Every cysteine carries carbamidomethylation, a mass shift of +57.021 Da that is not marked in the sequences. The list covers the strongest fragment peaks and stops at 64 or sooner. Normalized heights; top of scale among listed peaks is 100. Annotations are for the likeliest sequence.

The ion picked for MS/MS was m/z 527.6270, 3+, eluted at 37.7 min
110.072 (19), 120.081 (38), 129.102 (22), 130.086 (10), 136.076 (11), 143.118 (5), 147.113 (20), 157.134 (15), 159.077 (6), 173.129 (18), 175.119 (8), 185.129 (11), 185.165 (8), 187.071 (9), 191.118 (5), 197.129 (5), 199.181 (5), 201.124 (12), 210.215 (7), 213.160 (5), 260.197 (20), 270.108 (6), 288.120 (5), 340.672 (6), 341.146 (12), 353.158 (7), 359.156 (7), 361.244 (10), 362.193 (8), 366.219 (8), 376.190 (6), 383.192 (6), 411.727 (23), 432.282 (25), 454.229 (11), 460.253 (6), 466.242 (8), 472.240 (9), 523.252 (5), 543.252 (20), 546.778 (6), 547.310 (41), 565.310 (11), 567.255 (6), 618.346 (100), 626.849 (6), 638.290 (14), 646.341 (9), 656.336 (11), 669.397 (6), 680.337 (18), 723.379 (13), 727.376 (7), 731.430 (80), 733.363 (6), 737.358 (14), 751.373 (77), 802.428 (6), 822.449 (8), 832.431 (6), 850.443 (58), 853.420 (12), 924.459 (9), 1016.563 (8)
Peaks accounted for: 618.346 is y6 | 731.430 is y7 | 751.373 is b7 | 850.443 is b8 | 547.310 is y5 | 432.282 is y4 | 129.102 is y1-H2O | 260.197 is y2 | 147.113 is y1 | 110.072 is imm. H | 173.129 is a2 | 680.337 is b6 | 157.134 is internal LA-CO | 723.379 is a7 | 201.124 is b2 | 565.310 is b5 | 185.129 is internal LA | 361.244 is y3 | 130.086 is y1-NH3 | 187.071 is internal DA | 822.449 is a8 | 185.165 is internal VL-CO | 1016.563 is y10 | 366.219 is y7++ | 466.242 is b4 | 353.158 is internal SQH | 359.156 is internal ADAT | 733.363 is b7-H2O | 832.431 is b8-H2O | 340.672 is b6++ | 159.077 is internal DA-CO | 626.849 is y12++ | 270.108 is internal DAT-H2O | 376.190 is b7++ | 288.120 is internal DAT | 213.160 is internal VL
Assignment: LSQHVDAVLADATLK (0.99)
Modified residues: none; Formula: C69H117N19O23; Calculated monoisotopic mass: 1579.8570 Da; Precursor error: +1.4 ppm; Share of listed intensity explained: 71%; Cleavages seen: 13 of 14; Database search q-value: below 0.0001

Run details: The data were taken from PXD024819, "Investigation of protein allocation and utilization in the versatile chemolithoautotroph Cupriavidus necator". Sample from Cupriavidus necator H16. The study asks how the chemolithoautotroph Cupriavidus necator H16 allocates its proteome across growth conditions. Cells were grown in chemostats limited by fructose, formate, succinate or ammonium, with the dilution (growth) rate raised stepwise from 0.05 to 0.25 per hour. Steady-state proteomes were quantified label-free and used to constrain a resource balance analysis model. Sample conditions: strain: H16 (DSM 428); genome: GCA_000009285.2; material: whole cells; setting: chemostat steady state; medium: minimal medium, ammonium limitation (fructose carbon source); dilution rate: 0.25 per hour. Proteins were digested with trypsin. The instrument was Q Exactive HF, and the fragmentation method was HCD.